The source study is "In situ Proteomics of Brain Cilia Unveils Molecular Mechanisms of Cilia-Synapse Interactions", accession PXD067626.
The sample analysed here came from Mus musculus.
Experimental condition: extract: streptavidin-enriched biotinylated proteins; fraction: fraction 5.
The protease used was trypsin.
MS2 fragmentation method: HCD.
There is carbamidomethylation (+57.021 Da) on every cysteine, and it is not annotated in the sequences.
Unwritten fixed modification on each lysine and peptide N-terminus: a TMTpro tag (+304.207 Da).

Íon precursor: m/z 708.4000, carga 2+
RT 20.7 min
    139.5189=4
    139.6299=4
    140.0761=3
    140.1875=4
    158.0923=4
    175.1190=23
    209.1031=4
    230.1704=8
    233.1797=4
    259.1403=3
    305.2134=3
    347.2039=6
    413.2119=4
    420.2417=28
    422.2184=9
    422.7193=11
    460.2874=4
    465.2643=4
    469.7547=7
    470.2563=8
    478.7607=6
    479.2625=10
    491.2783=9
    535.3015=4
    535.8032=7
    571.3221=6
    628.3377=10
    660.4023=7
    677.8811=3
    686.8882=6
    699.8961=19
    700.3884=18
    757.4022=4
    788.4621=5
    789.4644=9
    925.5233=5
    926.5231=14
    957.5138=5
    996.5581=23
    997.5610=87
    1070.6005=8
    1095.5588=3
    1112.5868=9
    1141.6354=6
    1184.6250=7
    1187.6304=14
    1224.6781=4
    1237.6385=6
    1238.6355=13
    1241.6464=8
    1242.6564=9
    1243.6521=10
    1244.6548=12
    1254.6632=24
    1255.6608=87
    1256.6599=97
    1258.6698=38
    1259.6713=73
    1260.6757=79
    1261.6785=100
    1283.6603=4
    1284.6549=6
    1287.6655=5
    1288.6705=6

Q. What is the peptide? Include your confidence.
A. DAHQSLLATR
Match confidence: 99%

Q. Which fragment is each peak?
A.
ion	m/z
y1-NH3	158.0923
y1	175.1190
y2-NH3	259.1403
tag ion	305.2134
y3	347.2039
b5-H2O^2	413.2119
b1	420.2417
b5^2	422.2184
y4	460.2874
b6-H2O^2	469.7547
b6^2	478.7607
b2	491.2783
b7^2	535.3015
b3	628.3377
y6	660.4023
y7	788.4621
y8	925.5233
y9	996.5581

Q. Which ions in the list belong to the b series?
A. b1, b2, b3, b5, b6 and b7.